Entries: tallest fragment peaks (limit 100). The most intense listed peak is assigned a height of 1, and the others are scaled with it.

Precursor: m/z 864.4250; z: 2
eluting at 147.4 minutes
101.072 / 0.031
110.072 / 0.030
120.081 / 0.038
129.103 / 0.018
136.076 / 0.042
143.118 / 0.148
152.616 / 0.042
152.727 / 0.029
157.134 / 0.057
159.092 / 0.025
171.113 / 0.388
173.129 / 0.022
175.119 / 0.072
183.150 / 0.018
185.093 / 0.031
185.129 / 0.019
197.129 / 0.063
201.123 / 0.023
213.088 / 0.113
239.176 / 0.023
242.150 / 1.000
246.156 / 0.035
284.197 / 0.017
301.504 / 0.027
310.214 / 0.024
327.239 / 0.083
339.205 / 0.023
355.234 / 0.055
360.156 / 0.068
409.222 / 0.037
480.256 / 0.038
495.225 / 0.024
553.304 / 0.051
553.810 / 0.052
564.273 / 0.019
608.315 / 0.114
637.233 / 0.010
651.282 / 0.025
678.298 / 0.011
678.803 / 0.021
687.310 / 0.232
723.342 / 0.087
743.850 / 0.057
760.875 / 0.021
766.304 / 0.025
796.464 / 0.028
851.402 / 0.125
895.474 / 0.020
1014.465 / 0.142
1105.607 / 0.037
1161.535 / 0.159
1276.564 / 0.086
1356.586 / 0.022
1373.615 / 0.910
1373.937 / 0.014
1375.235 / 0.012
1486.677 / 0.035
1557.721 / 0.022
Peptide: GIALPDFYQDQAYAR, 0.99
Molecular formula: C79H114N20O24 | Mass error: +2.3 ppm | Backbone bonds with an ion: 13 of 14 | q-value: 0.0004 | Protein match: Carnitine O-palmitoyltransferase 2, mitochondrial (CPT2, A0A8V0ZWG4) | Residues: 561-575 | Residues whose order the peaks leave open: G1-I2
Labelled peaks: 242.150 -> b3+, 1373.615 -> y11+, 171.113 -> b2+, 687.310 -> y11++, 1161.535 -> y9+, 143.118 -> a2+, 1014.465 -> y8+, 851.402 -> y7+, 608.315 -> y5+, 213.088 -> int PD, 723.342 -> y6+, 1276.564 -> y10+, 327.239 -> a4+, 175.119 -> y1+, 360.156 -> int PDF, 157.134 -> int IA-CO, 743.850 -> y12++, 355.234 -> b4+, 136.076 -> immonium Y, 120.081 -> immonium F, 480.256 -> y4+, 409.222 -> y3+, 246.156 -> y2+, 185.093 -> int PD-CO, 101.072 -> immonium Q, 766.304 -> int PDFYQD, 651.282 -> int PDFYQ, 1356.586 -> y11-NH3+, 678.803 -> y11-NH3++, 185.129 -> int IA, 678.298 -> y11-H2O++

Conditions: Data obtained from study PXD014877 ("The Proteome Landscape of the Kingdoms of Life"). Digestion of the proteins employed trypsin. These are HCD spectra acquired on Q Exactive.